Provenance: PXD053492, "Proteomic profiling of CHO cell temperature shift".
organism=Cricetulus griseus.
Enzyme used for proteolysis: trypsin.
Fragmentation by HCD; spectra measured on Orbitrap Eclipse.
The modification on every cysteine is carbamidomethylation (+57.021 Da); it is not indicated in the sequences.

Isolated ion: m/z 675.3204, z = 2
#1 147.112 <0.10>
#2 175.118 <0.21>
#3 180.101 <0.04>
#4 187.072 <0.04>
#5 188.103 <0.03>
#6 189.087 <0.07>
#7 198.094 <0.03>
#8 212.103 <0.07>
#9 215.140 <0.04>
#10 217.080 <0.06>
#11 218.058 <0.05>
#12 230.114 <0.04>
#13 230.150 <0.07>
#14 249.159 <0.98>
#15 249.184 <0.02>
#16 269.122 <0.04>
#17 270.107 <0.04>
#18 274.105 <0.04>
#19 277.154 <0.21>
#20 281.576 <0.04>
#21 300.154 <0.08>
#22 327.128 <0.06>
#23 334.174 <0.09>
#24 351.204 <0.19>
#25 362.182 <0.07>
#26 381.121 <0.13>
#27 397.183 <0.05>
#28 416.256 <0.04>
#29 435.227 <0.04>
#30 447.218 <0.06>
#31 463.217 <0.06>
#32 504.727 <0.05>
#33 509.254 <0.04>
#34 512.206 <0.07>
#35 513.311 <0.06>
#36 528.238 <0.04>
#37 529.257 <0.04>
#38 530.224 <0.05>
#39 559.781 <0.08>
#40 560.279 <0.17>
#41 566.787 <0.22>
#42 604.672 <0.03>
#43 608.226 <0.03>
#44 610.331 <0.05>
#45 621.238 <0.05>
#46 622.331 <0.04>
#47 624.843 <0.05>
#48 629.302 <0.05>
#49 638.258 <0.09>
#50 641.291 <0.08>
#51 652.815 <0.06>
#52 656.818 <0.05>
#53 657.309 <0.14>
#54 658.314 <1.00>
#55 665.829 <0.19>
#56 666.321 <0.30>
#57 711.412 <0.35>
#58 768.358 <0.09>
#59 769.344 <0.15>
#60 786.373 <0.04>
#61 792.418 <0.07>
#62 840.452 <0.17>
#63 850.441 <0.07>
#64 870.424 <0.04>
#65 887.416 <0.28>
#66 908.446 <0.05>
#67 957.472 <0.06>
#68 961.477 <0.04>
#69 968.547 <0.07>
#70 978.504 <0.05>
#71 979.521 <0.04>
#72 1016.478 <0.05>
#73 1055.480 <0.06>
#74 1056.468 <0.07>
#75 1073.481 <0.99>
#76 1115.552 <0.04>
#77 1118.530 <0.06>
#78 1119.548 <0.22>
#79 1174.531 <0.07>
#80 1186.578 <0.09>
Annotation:
y1+ 147.112
internal GE 187.072
internal PN 212.103
internal TQ 230.114
a2+ 249.159
internal PNG 269.122
b2+ 277.154
internal LGE 300.154
b3+ 334.174
internal QPNG 397.183
y4+ 447.218
b4+ 463.217
internal PNGQD 512.206
y10-H2O++ 528.238
y6-NH3+ 641.291
y6+ 658.314
precursor-H2O++ 666.321
y7-H2O+ 768.358
y7-NH3+ 769.344
y7+ 786.373
y8+ 887.416
y9+ 1016.478
y10-H2O+ 1055.480
y10-NH3+ 1056.468
y10+ 1073.481
y11+ 1186.578
Potential peptides: {"YLGETQPNGQDK": "99%"}
Formula: C57H88N16O22 | Monoisotopic mass: 1348.6259 Da | Explained intensity: 55% | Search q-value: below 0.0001